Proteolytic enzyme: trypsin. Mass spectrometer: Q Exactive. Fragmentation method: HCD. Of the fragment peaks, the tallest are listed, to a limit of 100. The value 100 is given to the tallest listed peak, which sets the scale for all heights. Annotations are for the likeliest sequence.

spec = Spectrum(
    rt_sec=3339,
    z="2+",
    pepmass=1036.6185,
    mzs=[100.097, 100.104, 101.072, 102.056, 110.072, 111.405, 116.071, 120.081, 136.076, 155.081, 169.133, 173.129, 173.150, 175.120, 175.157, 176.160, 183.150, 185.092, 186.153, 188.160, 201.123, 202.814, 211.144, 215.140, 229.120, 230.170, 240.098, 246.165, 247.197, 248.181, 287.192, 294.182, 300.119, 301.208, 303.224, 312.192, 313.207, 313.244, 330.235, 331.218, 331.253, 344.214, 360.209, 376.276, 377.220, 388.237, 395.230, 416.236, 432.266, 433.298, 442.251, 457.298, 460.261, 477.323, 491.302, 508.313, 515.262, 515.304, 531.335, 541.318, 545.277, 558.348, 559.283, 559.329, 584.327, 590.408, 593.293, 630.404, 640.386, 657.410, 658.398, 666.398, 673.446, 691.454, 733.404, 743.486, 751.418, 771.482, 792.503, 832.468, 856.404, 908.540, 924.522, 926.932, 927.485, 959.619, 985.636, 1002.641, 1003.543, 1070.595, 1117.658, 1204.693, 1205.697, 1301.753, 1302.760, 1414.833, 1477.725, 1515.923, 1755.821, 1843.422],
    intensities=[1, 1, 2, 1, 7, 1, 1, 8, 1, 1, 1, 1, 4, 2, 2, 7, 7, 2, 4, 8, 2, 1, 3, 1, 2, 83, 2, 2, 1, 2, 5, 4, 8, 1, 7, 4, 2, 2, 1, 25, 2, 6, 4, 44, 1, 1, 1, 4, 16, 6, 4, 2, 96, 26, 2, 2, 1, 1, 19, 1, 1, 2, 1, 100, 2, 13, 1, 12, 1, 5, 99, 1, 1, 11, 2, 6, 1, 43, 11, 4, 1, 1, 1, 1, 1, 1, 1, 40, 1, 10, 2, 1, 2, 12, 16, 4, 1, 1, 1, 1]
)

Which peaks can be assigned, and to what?
m/z 376.276: y1
m/z 477.323: y2
m/z 590.408: y3
m/z 691.454: y4
m/z 792.503: y5
m/z 1002.641: y7
m/z 1117.658: y8
m/z 1204.693: y9
m/z 1301.753: y10
m/z 1414.833: y11
m/z 331.218: b1
m/z 460.261: b2
m/z 559.329: b3
m/z 658.398: b4
m/z 771.482: b5
m/z 1070.595: b8
m/z 673.446: y4-H2O
m/z 442.251: b2-H2O
m/z 541.318: b3-H2O
m/z 640.386: b4-H2O
m/z 303.224: a1
m/z 432.266: a2
m/z 531.335: a3
m/z 630.404: a4
m/z 743.486: a5
m/z 183.150: internal LP-CO
m/z 185.092: internal PS
m/z 201.123: internal EV-CO
m/z 211.144: internal LP
m/z 215.140: internal IT
m/z 229.120: internal EV
m/z 294.182: internal PIT-H2O
m/z 300.119: internal PSD
m/z 312.192: internal PIT
m/z 102.056: immonium E
m/z 230.170: whole tag
m/z 1205.697: y9 isotope
m/z 1302.760: y10 isotope

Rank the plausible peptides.
1. (+229.16)-TEVVLPSDPITTLTK(+229.16) (confidence 0.99)

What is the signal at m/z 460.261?
At m/z 460.261 the ion is b2, which denotes the first 2 residues (TE), charge 1+.